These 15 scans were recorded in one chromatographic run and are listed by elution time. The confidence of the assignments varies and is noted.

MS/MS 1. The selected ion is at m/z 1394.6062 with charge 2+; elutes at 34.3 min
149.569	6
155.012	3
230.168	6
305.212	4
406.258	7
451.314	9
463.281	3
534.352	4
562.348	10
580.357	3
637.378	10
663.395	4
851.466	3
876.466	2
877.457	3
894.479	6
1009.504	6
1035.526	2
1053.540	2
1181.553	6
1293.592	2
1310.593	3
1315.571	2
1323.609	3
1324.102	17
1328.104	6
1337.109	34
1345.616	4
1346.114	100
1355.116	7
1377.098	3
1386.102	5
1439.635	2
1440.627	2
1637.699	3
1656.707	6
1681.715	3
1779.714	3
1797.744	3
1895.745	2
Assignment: (+304.21)-TGVTSTSDS(+79.97)EEEGDDQEGEK(+304.21)
Chance of being right: 0.90
Not ruled out: (+304.21)-TGVTSTS(+79.97)DSEEEGDDQEGEK(+304.21), probability 0.05
The peaks do not settle the modification site.
Chemical formula: C96[13C]14H177N24[15N]4O53P | Theoretical neutral mass: 2787.2104 Da | Mass error: -4.5 ppm | Backbone bonds with an ion: 14 of 19
Assignments (best match): 305.21 [cleaved tag], 406.26 [b1], 451.31 [y1], 463.28 [b2], 534.35 [a3], 562.35 [b3], 580.36 [y2], 637.38 [y3], 663.40 [b4], 851.47 [b6], 876.47 [y5-H2O], 877.46 [y5-NH3], 894.48 [y5], 1009.50 [y6], 1035.53 [b8-H2O], 1053.54 [b8], 1181.55 [y8], 1310.59 [y9], 1345.62 [p-H3PO4++], 1386.10 [p-NH3++], 1439.64 [y10], 1440.63 [y10 M+1], 1637.70 [y12-H3PO4], 1681.72 [b14-H3PO4], 1779.71 [b14]

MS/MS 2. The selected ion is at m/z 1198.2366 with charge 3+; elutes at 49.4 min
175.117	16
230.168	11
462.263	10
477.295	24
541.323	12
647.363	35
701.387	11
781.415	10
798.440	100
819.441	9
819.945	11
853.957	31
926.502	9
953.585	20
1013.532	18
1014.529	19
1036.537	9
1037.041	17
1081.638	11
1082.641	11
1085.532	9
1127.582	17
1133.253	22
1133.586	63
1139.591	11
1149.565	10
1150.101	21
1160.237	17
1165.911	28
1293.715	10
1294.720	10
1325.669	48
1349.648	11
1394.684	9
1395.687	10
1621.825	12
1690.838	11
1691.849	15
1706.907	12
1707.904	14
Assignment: (+304.21)-TK(+304.21)DQPDGSSLS(+79.97)PAQS(+79.97)PSQSQPPAASSLR
Chance of being right: 0.80
Assignments: 175.12 [y1], 462.26 [y4], 477.30 [b3++], 541.32 [b4++], 647.36 [b6++], 701.39 [y7], 781.42 [y8-NH3], 798.44 [y8], 819.44 [b10++], 819.95 [b10++ M+1], 853.96 [b11-H3PO4++], 926.50 [y9], 953.59 [b3], 1013.53 [y10], 1014.53 [y10 M+1], 1081.64 [b4], 1082.64 [b4 M+1], 1085.53 [b15-H3PO4++], 1293.72 [b6], 1294.72 [b6 M+1], 1325.67 [y13], 1394.68 [y14-H3PO4], 1395.69 [y14-H3PO4 M+1], 1690.84 [y17-H3PO4], 1691.85 [y17-H3PO4 M+1], 1706.91 [b11-H3PO4], 1707.90 [b11-H3PO4 M+1]

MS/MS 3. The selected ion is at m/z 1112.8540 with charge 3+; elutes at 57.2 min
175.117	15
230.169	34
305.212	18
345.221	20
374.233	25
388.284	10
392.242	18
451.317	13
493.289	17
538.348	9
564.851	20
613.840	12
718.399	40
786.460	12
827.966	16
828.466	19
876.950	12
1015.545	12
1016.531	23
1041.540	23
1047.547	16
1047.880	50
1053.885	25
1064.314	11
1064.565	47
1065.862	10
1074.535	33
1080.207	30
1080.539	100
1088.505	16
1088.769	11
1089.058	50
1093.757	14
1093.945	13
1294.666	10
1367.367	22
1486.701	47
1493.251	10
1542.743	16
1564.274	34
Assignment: (+304.21)-STPQPPS(+79.97)GK(+304.21)TT(+79.97)PNSGDVQVTEDAVR
Chance of being right: 0.65
Not ruled out: (+304.21)-STPQPPSGK(+304.21)T(+79.97)T(+79.97)PNSGDVQVTEDAVR, probability 0.15; (+304.21)-STPQPPS(+79.97)GK(+304.21)T(+79.97)TPNSGDVQVTEDAVR, probability 0.05
The peaks do not settle the modification site.
Assignments (best match): 175.12 [y1], 305.21 [cleaved tag], 345.22 [y3], 392.24 [b1], 493.29 [b2], 718.40 [b4], 876.95 [b11-H3PO4++], 1016.53 [y9], 1080.21 [p-H3PO4+++], 1080.54 [p-H3PO4+++ M+1], 1486.70 [y14]

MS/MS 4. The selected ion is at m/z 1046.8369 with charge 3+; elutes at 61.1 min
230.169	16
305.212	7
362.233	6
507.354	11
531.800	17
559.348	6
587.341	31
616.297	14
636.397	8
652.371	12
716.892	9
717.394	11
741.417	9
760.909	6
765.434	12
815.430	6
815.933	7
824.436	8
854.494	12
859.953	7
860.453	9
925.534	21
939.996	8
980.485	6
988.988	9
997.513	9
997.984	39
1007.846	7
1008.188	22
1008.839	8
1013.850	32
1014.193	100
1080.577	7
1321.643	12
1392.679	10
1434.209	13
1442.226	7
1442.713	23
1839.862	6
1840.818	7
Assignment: (+304.21)-GPGAPGLAHLQESQAGS(+79.97)DTDVEEGK(+304.21)
Chance of being right: 0.80
Not ruled out: (+304.21)-GPGAPGLAHLQESQAGSDT(+79.97)DVEEGK(+304.21), probability 0.10
The peaks do not settle the modification site.
Assignments (best match): 305.21 [cleaved tag], 362.23 [b1], 531.80 [b9++], 559.35 [a4], 587.34 [b4], 652.37 [b11++], 716.89 [b12++], 717.39 [b12++ M+1], 741.42 [b6], 815.43 [b14-H2O++], 815.93 [b14-H2O++ M+1], 824.44 [b14++], 854.49 [b7], 859.95 [b15++], 860.45 [b15++ M+1], 925.53 [b8], 980.49 [b18-H3PO4++]

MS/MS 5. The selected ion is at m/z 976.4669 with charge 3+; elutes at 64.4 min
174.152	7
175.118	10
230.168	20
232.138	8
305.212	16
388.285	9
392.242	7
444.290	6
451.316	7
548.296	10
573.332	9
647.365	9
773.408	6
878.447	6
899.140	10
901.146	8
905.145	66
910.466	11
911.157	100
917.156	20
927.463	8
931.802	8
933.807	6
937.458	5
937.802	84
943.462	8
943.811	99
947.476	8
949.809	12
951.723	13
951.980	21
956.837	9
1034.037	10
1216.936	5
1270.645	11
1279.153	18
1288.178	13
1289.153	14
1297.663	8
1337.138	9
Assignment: (+304.21)-SSS(+79.97)VSSQEEK(+304.21)S(+79.97)LHAEELVGR
Chance of being right: 0.15
Not ruled out: (+304.21)-SSS(+79.97)VSS(+79.97)QEEK(+304.21)SLHAEELVGR, probability 0.15; (+304.21)-SS(+79.97)SVSSQEEK(+304.21)S(+79.97)LHAEELVGR, probability 0.15; (+304.21)-SS(+79.97)SVSS(+79.97)QEEK(+304.21)SLHAEELVGR, probability 0.10
The peaks do not settle the modification site.
Assignments (best match): 175.12 [y1], 232.14 [y2], 305.21 [cleaved tag], 392.24 [b1], 444.29 [y4], 548.30 [b3-H3PO4], 573.33 [y5], 647.37 [b4-H3PO4], 773.41 [y7], 910.47 [y8], 943.81 [p-H3PO4+++]

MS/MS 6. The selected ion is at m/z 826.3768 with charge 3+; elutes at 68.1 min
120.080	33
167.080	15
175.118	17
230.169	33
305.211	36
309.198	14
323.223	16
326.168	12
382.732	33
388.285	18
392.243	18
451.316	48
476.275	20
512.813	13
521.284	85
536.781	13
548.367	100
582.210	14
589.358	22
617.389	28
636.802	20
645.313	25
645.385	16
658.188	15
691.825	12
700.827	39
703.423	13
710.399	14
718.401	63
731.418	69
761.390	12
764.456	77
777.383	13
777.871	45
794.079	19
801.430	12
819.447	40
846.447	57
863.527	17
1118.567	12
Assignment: (+304.21)-GNIETTS(+79.97)EDGQVFS(+79.97)PK(+304.21)
Chance of being right: 0.75
Not ruled out: (+304.21)-GNIETT(+79.97)SEDGQVFS(+79.97)PK(+304.21), probability 0.20
The peaks do not settle the modification site.
Assignments (best match): 120.08 [imm(F)], 305.21 [cleaved tag], 309.20 [y3-H3PO4++], 382.73 [y4-H3PO4++], 451.32 [y1], 476.28 [b2], 548.37 [y2], 589.36 [b3], 617.39 [y3-H3PO4], 718.40 [b4], 764.46 [y4-H3PO4], 801.43 [b5-H2O], 819.45 [b5], 863.53 [y5-H3PO4]

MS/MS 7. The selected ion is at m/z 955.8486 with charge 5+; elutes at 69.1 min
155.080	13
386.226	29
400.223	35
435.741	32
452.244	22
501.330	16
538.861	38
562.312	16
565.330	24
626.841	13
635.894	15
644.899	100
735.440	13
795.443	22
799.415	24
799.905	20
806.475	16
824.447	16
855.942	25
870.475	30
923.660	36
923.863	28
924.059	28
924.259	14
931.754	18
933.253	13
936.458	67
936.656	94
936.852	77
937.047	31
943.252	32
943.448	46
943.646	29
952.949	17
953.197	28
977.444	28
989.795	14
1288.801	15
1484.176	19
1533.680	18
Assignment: (+304.21)-M(+15.99)LPHAPGVQM(+15.99)QAIPEDAVHEDS(+79.97)GDEDGEDPDK(+304.21)RISIR
Chance of being right: 0.90
Chemical formula: C185[13C]14H319N52[15N]4O73PS2 | Theoretical neutral mass: 4774.2501 Da | Mass error: -9.1 ppm | Backbone bonds with an ion: 9 of 36
Assignments: 400.22 [b4++], 435.74 [b5++], 452.24 [b1], 501.33 [b2-CH4SO], 538.86 [y6++], 562.31 [b8++], 565.33 [b2], 635.89 [y8-H2O++], 644.90 [y8++], 735.44 [b4-CH4SO], 795.44 [y11++], 806.48 [b5-CH4SO], 855.94 [b13++], 870.48 [b5], 1288.80 [y8], 1484.18 [y24-H3PO4++]

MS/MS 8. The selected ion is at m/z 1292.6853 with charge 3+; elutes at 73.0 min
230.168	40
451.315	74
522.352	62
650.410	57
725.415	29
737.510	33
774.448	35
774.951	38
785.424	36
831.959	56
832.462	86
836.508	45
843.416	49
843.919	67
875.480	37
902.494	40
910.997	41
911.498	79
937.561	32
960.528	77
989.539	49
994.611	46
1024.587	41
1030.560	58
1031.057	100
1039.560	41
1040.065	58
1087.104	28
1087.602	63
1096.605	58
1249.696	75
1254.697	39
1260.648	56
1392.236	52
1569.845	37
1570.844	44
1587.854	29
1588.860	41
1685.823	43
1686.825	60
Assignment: (+304.21)-K(+304.21)QEGPATQVDSAVGTLPATS(+79.97)PQSTSVQAK(+304.21)
Chance of being right: 0.90
Not ruled out: (+304.21)-K(+304.21)QEGPATQVDSAVGTLPAT(+79.97)SPQSTSVQAK(+304.21), probability 0.05
The peaks do not settle the modification site.
Chemical formula: C145[13C]21H279N38[15N]6O58P | Theoretical neutral mass: 3875.0499 Da | Mass error: -4.1 ppm | Backbone bonds with an ion: 16 of 28
Assignments (best match): 451.32 [y1], 522.35 [y2], 650.41 [y3], 737.51 [b1], 774.45 [b9++], 774.95 [b9++ M+1], 831.96 [b10++], 832.46 [b10++ M+1], 836.51 [y5], 843.42 [y13++], 843.92 [y13++ M+1], 875.48 [b11++], 911.00 [b12++], 911.50 [b12++ M+1], 937.56 [y6], 960.53 [b13++], 994.61 [b3], 1024.59 [y7], 1030.56 [b15-H2O++], 1031.06 [b15-NH3++], 1039.56 [b15++], 1040.07 [b15++ M+1], 1087.10 [b16-H2O++], 1087.60 [b16-NH3++], 1249.70 [y9], 1587.85 [y13-H3PO4], 1588.86 [y13-H3PO4 M+1], 1685.82 [y13], 1686.83 [y13 M+1]

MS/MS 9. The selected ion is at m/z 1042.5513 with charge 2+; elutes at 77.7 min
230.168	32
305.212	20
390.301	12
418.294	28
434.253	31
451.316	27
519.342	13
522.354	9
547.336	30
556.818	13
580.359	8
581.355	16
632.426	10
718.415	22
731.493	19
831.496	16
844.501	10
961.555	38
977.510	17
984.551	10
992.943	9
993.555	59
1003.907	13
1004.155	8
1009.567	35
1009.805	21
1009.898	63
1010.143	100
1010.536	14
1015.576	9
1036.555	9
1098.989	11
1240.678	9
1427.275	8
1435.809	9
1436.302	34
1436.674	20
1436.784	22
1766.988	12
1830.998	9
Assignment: (+304.21)-ITLVS(+79.97)SGSGTM(+15.99)GAAK(+304.21)
Chance of being right: 0.45
Not ruled out: (+304.21)-ITLVSS(+79.97)GSGTM(+15.99)GAAK(+304.21), probability 0.25; (+304.21)-ITLVSSGS(+79.97)GTM(+15.99)GAAK(+304.21), probability 0.10; (+304.21)-ITLVSSGSGT(+79.97)M(+15.99)GAAK(+304.21), probability 0.05
The peaks do not settle the modification site.
Assignments (best match): 305.21 [cleaved tag], 390.30 [a1], 418.29 [b1], 451.32 [y1], 519.34 [b2], 522.35 [y2], 632.43 [b3], 731.49 [b4], 993.56 [p-H3PO4++]

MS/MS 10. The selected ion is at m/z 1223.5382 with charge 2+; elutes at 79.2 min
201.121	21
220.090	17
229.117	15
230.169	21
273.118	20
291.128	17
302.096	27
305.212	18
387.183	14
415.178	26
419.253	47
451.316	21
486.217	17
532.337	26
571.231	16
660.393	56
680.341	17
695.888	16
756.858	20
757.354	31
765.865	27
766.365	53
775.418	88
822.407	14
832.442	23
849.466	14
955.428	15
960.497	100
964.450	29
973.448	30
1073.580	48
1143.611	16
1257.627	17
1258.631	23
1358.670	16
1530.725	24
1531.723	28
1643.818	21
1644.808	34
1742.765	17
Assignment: (+304.21)-NLQDGQIS(+79.97)DTGDLGEDIASN
Chance of being right: 0.90
Not ruled out: (+304.21)-NLQDGQISDT(+79.97)GDLGEDIASN, probability 0.05
The peaks do not settle the modification site.
Chemical formula: C90[13C]7H158N25[15N]2O44P | Theoretical neutral mass: 2445.0869 Da | Mass error: -10.2 ppm | Backbone bonds with an ion: 9 of 19
Assignments (best match): 201.12 [DL-CO internal], 220.09 [y2], 229.12 [DL internal], 273.12 [y3-H2O], 291.13 [y3], 302.10 [GED internal], 305.21 [cleaved tag], 387.18 [y4-NH3], 415.18 [DLGE internal], 419.25 [b1], 532.34 [b2], 660.39 [b3], 775.42 [b4], 832.44 [b5], 960.50 [b6], 1073.58 [b7], 1257.63 [b9-H3PO4], 1258.63 [b9-H3PO4 M+1], 1358.67 [b10-H3PO4], 1530.73 [b12-H3PO4], 1531.72 [b12-H3PO4 M+1]

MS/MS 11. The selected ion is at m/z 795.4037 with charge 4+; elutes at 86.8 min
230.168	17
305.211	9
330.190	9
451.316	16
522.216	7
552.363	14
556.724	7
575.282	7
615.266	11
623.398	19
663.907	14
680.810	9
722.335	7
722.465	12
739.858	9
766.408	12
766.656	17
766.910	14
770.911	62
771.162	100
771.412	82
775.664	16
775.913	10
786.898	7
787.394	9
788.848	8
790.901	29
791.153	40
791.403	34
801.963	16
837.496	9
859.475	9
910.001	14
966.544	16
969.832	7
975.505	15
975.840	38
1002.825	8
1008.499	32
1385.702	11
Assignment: (+304.21)-RES(+79.97)C(+57.02)GSSVLTDFEGK(+304.21)DVATK(+304.21)
Chance of being right: 0.80
Not ruled out: (+304.21)-RESC(+57.02)GS(+79.97)SVLTDFEGK(+304.21)DVATK(+304.21), probability 0.10; (+304.21)-RESC(+57.02)GSS(+79.97)VLTDFEGK(+304.21)DVATK(+304.21), probability 0.10
The peaks do not settle the modification site.
Assignments (best match): 305.21 [cleaved tag], 330.19 [b3-H3PO4++], 451.32 [y1], 522.22 [b6-H2O++], 552.36 [y2], 575.28 [b8-H3PO4++], 615.27 [b8-H2O++], 623.40 [y3], 663.91 [y7++], 680.81 [b9++], 722.34 [b10-H2O++], 722.47 [y4], 739.86 [b11-H3PO4++], 770.91 [p-H3PO4++++], 771.16 [p-H3PO4++++ M+1], 771.41 [p-H3PO4++++ M+2], 788.85 [b11++], 790.90 [p-H2O++++], 791.15 [p-NH3++++], 791.40 [p-NH3++++ M+1], 801.96 [y9++], 837.50 [y5], 859.48 [y10++], 910.00 [y11++], 966.54 [y12++]

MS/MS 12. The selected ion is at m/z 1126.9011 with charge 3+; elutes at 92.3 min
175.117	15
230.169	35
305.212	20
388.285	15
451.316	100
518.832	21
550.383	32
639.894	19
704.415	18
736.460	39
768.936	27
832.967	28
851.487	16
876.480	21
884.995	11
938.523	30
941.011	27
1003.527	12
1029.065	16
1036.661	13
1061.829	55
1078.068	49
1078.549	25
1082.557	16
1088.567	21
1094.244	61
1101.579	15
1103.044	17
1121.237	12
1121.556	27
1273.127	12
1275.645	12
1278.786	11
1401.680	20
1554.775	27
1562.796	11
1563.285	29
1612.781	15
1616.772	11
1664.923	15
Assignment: (+304.21)-K(+304.21)VAELEEEQSQGS(+79.97)SSYSDWVK(+304.21)
Chance of being right: 0.98
Chemical formula: C126[13C]21H232N29[15N]6O52P | Theoretical neutral mass: 3377.6850 Da | Mass error: -1.0 ppm | Backbone bonds with an ion: 13 of 20
Assignments: 305.21 [cleaved tag], 451.32 [y1], 518.83 [b4++], 550.38 [y2], 639.89 [b6++], 704.42 [b7++], 736.46 [y3], 768.94 [b8++], 832.97 [b9++], 851.49 [y4], 876.48 [b10++], 938.52 [y5], 1003.53 [b13-H3PO4++], 1036.66 [b4], 1094.24 [p-H3PO4+++], 1101.58 [y6], 1273.13 [b18-H3PO4++], 1275.65 [y8], 1278.79 [b6], 1401.68 [y10-H3PO4], 1616.77 [y12-H3PO4], 1664.92 [b9]

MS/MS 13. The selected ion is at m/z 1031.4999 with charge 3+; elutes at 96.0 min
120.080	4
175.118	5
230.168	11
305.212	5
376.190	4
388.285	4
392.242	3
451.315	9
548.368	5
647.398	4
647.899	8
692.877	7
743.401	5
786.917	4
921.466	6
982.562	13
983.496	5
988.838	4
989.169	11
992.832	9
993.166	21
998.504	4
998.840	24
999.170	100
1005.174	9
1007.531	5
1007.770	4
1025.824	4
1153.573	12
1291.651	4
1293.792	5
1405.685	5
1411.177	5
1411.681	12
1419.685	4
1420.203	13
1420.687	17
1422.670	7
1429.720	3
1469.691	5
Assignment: (+304.21)-HGVFLVRDSS(+79.97)TSPGDYVLSVSENSR
Chance of being right: 0.45
Not ruled out: (+304.21)-HGVFLVRDS(+79.97)STSPGDYVLSVSENSR, probability 0.30; (+304.21)-HGVFLVRDSSTS(+79.97)PGDYVLSVSENSR, probability 0.10
The peaks do not settle the modification site.
Assignments (best match): 120.08 [imm(F)], 175.12 [y1], 305.21 [cleaved tag], 376.19 [y3], 692.88 [b10-H3PO4++], 743.40 [b11-H3PO4++], 786.92 [b12-H3PO4++], 921.47 [b15-H3PO4++], 998.84 [p-H3PO4+++], 1025.82 [p-NH3+++], 1153.57 [y10], 1405.69 [y13-NH3], 1422.67 [y13]

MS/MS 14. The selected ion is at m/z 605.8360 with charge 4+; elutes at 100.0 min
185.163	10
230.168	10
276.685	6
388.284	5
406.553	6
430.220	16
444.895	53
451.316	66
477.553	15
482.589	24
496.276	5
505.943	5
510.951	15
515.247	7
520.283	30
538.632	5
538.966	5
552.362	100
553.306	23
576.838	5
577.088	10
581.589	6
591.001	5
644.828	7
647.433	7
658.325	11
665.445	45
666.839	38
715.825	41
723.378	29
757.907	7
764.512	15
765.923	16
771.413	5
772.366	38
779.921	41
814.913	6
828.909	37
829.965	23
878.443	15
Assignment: (+304.21)-S(+79.97)TSRDRLDDIIVLTK(+304.21)
Chance of being right: 0.45
Not ruled out: (+304.21)-STS(+79.97)RDRLDDIIVLTK(+304.21), probability 0.35; (+304.21)-ST(+79.97)SRDRLDDIIVLTK(+304.21), probability 0.20
The peaks do not settle the modification site.
Assignments (best match): 276.69 [y2++], 451.32 [y1], 477.55 [b9+++], 515.25 [b10+++], 552.36 [y2], 647.43 [y3-H2O], 665.45 [y3], 666.84 [b9-H3PO4++], 715.83 [b9++], 723.38 [b10-H3PO4++], 764.51 [y4], 772.37 [b10++], 779.92 [b11-H3PO4++], 828.91 [b11++], 878.44 [b12++]

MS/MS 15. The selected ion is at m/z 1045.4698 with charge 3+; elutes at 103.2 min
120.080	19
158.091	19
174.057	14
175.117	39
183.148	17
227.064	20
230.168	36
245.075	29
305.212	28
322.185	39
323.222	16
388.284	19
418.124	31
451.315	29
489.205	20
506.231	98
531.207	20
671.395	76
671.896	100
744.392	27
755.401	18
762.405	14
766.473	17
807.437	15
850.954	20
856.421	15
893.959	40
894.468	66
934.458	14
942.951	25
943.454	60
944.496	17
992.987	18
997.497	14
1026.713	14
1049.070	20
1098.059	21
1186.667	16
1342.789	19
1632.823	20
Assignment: (+42.01)-MEDLDQS(+79.97)PLVSSSDS(+79.97)PPRPQPAFK(+304.21)
Chance of being right: 0.30
Not ruled out: (+42.01)-MEDLDQS(+79.97)PLVS(+79.97)SSDSPPRPQPAFK(+304.21), probability 0.25; (+42.01)-MEDLDQS(+79.97)PLVSS(+79.97)SDSPPRPQPAFK(+304.21), probability 0.20; (+42.01)-MEDLDQS(+79.97)PLVSSS(+79.97)DSPPRPQPAFK(+304.21), probability 0.15
The peaks do not settle the modification site.
Assignments (best match): 120.08 [imm(F)], 174.06 [b1], 305.21 [cleaved tag], 418.12 [b3], 451.32 [y1], 531.21 [b4], 671.40 [y9++], 671.90 [y9++ M+1], 766.47 [y4], 893.96 [y14-H3PO4++], 894.47 [y14-H3PO4++ M+1], 942.95 [y14++]

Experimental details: Species listed for the study: Homo sapiens and Bos taurus. The study develops a post-labelling treatment to reverse over-labelling of serine, threonine and tyrosine residues by NHS-ester isobaric (TMT) reagents, aiming to improve identification and quantitation. A BSA/casein digest was treated with methanol, ammonium hydroxide, hydroxylamine or methylamine, and TMTpro-labelled Expi293 human cell peptides were quenched with Tris, hydroxylamine or methylamine, then pooled and phospho-enriched to test compatibility with phosphopeptides. Sample conditions: strain: Expi293; material: cell line tryptic peptides; treatment: pooled quench conditions; extract: phosphopeptide enriched (Zr IMAC); pooled channels: Tris, hydroxylamine, methylamine quench. Enzyme used for proteolysis: trypsin. Tandem mass spectra were obtained on Orbitrap Ascend by means of HCD fragmentation.